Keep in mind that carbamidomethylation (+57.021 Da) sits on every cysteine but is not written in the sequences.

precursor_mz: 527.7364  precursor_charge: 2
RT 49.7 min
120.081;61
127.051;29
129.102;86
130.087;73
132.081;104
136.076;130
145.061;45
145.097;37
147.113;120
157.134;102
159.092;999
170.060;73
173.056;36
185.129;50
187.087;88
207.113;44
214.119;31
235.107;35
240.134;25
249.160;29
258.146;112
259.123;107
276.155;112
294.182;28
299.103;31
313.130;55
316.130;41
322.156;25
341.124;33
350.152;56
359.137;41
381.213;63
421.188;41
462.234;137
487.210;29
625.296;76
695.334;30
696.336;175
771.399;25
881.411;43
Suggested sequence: DGWAYWEK [confident, 99%]
Mods: none | Chemical formula: C51H63N11O14 | Calculated monoisotopic mass: 1053.4556 Da | Precursor error: +2.5 ppm | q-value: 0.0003 | Order not shown by the fragments: D1-G2
Labelled peaks:
- y1-H2O, 129.102
- y1-NH3, 130.087
- immonium Y, 136.076
- a2, 145.061
- y1, 147.113
- immonium W, 159.092
- b2, 173.056
- AY-CO internal, 207.113
- AY internal, 235.107
- y2-H2O, 258.146
- y2, 276.155
- WE internal, 316.130
- YW-CO internal, 322.156
- b3-H2O, 341.124
- YW internal, 350.152
- b3, 359.137
- WAY internal, 421.188
- y3, 462.234
- y4, 625.296
- y5, 696.336

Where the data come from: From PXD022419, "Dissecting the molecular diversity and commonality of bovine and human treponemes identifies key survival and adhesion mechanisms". The sample: organism: Treponema pedis; material: cell pellet. enzyme=trypsin. The mass spectrometer used for acquisition was Q Exactive.